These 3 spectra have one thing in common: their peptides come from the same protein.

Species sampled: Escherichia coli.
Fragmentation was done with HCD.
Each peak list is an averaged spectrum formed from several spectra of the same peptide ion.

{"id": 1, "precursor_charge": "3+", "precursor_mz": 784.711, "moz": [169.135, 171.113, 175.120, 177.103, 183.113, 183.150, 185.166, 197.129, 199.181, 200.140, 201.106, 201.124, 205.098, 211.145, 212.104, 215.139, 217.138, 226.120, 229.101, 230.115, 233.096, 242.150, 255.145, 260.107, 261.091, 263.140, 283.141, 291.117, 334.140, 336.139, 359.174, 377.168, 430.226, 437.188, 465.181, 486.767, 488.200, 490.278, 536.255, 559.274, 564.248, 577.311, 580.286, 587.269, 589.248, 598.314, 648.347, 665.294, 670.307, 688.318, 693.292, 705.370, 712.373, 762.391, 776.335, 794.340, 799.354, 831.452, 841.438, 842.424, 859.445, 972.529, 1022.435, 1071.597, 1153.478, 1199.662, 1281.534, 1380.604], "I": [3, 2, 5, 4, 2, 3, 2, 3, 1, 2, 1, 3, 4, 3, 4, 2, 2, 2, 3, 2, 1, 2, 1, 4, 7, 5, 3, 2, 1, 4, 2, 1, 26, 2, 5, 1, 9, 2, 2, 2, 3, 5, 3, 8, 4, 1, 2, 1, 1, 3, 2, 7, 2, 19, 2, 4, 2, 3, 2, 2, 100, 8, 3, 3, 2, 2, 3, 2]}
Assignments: 177.103: a2, 183.150: internal-IP-CO, 201.106: internal-PM-CO, 205.098: b2, 211.145: internal-IP, 212.104: internal-PGG, 229.101: internal-PM, 230.115: internal-ASA, 233.096: internal-ME-CO, 260.107: internal-MQ, 261.091: internal-ME, 263.140: y2, 283.141: internal-PGGA, 336.139: b3, 359.174: internal-MQV, 430.226: y9 2+, 437.188: a4, 465.181: b4, 486.767: y10 2+, 488.200: internal-PMMQ, 490.278: y4, 536.255: a5, 564.248: b5, 577.311: y5, 587.269: internal-PMMQV, 648.347: y6, 665.294: a6, 693.292: b6, 705.370: y7, 762.391: y8, 776.335: b7-H2O, 794.340: b7, 841.438: y9-H2O, 842.424: y9-NH3, 859.445: y9, 972.529: y10, 1022.435: b9, 1071.597: y11, 1153.478: b10, 1199.662: y12, 1281.534: b11, 1380.604: b12
Peptide: GFMEVETPMMQVIPGGASARPF, probability 99%

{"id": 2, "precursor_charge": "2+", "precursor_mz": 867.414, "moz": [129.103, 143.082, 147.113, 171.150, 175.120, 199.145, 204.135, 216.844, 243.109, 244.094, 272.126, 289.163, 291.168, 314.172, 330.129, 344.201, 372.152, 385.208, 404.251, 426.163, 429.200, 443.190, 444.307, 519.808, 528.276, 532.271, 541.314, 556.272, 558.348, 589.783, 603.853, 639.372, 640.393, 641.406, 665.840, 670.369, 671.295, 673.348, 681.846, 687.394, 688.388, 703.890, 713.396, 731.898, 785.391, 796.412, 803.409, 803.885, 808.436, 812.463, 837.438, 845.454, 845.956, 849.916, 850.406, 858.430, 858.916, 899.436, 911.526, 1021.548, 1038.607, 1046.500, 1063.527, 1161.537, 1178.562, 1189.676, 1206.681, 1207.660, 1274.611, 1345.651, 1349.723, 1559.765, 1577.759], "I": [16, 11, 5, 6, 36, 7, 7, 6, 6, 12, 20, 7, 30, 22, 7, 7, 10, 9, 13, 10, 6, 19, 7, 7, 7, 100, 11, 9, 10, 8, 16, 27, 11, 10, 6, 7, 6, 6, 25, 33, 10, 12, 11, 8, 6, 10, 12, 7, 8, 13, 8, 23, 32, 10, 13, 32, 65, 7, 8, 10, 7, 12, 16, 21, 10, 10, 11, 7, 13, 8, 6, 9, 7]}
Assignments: 175.120: y1, 243.109: b3, 244.094: internal-NE, 289.163: y2, 314.172: internal-EAI, 372.152: b4, 426.163: b5-NH3, 429.200: internal-EAID, 443.190: b5, 528.276: a6, 532.271: y8 2+, 556.272: b6, 558.348: y4, 589.783: y9 2+, 670.369: y5-NH3, 671.295: b7, 681.846: y11 2+, 687.394: y5, 688.388: y5 isotope, 785.391: y6-NH3, 899.436: y7-NH3, 1046.500: y8-NH3, 1063.527: y8, 1161.537: y9-NH3, 1178.562: y9, 1274.611: y10-NH3, 1345.651: y11-NH3
Peptide: GANEAIDFNDELRNR, probability 99%

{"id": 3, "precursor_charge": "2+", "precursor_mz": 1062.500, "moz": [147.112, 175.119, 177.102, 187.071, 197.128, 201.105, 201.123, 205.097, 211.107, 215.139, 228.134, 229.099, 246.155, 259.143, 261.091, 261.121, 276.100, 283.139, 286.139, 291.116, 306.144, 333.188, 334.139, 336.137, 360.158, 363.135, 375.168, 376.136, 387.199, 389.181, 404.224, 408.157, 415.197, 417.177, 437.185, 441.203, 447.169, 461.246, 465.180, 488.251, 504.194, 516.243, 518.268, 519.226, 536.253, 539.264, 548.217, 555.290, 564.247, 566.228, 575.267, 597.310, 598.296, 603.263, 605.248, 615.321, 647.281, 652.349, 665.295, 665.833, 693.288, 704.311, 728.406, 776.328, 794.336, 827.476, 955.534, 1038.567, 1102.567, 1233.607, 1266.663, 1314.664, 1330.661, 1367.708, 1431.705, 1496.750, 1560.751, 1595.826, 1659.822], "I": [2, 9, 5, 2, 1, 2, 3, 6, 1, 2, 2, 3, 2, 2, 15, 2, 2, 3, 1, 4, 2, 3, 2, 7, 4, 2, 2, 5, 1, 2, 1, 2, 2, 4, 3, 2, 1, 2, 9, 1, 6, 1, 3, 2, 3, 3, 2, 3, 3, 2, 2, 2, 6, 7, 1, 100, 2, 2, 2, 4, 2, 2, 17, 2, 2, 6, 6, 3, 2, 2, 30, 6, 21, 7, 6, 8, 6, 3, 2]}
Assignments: 175.119: y1, 177.102: a2, 201.105: internal-PM-CO, 205.097: b2, 228.134: internal-QV, 229.099: internal-PM, 246.155: y2, 261.091: internal-ME, 276.100: internal-M(ox)Q, 283.139: internal-PGGA, 333.188: y3, 336.137: b3, 360.158: internal-MEV, 375.168: internal-M(ox)QV, 376.136: internal-PMM(ox), 387.199: y4-NH3, 404.224: y4, 408.157: internal-FME, 437.185: a4, 441.203: internal-PGGASA, 447.169: b4-H2O, 461.246: y5, 465.180: b4, 488.251: internal-M(ox)QVI, 504.194: internal-PMM(ox)Q, 518.268: y6, 536.253: a5, 564.247: b5, 597.310: y7-H2O, 598.296: y7-NH3, 603.263: internal-PMM(ox)QV, 615.321: y7, 665.295: a6, 665.833: y13 2+, 693.288: b6, 728.406: y8, 776.328: b7-H2O, 794.336: b7, 827.476: y9, 955.534: y10, 1038.567: y11-CH4SO, 1102.567: y11, 1233.607: y12, 1266.663: y13-CH4SO, 1330.661: y13, 1367.708: y14-CH4SO, 1431.705: y14, 1496.750: y15-CH4SO, 1560.751: y15, 1595.826: y16-CH4SO, 1659.822: y16
Peptide: GFMEVETPMM(ox)QVIPGGASAR, probability 90%; or GFMEVETPM(ox)MQVIPGGASAR, probability 5%

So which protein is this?
Lysine--tRNA ligase, heat inducible (lysU, P0A8N5).

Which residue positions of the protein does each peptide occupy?
GANEAIDFNDELRNR (8-22), GFMEVETPMMQVIPGGASAR (202-221), GFMEVETPMMQVIPGGASARPF (202-223).

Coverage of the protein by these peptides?
37 of 505 amino acid residues (7%).